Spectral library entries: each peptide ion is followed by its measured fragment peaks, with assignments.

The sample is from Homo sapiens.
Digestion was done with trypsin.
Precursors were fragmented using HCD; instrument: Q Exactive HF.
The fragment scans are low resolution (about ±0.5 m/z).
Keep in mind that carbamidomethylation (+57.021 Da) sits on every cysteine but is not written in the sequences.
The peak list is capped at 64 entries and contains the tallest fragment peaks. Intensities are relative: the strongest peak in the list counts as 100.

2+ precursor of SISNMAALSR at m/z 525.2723
<peaks>
173.13 <100.00> <a2>;
849.40 <94.09> <y8>;
517.28 <38.40> <y5>;
201.13 <32.45> <b2>;
824.47 <23.75>;
762.37 <22.49> <y7>;
225.10 <21.78>;
454.25 <21.01>;
446.26 <19.60> <y4>;
434.32 <16.94>;
648.34 <16.75> <y6>;
262.16 <16.42> <y2>;
175.12 <15.20> <y1>;
804.43 <14.78>;
867.48 <12.47>;
850.43 <12.44> <y8 isotope>;
183.12 <12.21> <b2-H2O>;
412.16 <11.72>;
219.30 <11.47>;
199.16 <11.43>;
507.67 <10.82>;
339.21 <10.36>;
202.20 <10.14>;
254.11 <9.44>;
832.48 <9.33> <y8-NH3>;
157.16 <9.17> <y1-H2O>;
226.10 <8.88>;
638.34 <8.45>;
129.13 <8.28>;
324.20 <8.25>;
498.33 <8.23>;
227.16 <7.92>;
207.16 <7.63>;
253.08 <7.35>;
825.42 <7.19>;
721.41 <7.12>;
197.13 <6.92>;
385.47 <6.86>;
411.21 <6.85>;
233.15 <6.76>;
147.22 <6.75>;
159.14 <6.51>;
169.09 <6.51>;
404.06 <6.48>;
497.31 <6.48>;
245.21 <6.32> <y2-NH3>;
675.46 <6.32>;
823.39 <6.29>;
130.14 <6.20>;
1026.58 <6.18>;
831.42 <6.16> <y8-H2O>;
325.19 <6.15>;
453.32 <6.05>;
443.46 <6.04>;
375.19 <5.96> <y3>;
515.36 <5.85> <b5-H2O>;
637.31 <5.79>;
394.33 <5.60>;
316.13 <5.29>;
208.19 <5.13>;
367.13 <5.08>;
247.15 <5.06>;
195.19 <5.02>;
460.89 <5.02>
</peaks>
Probability: 99%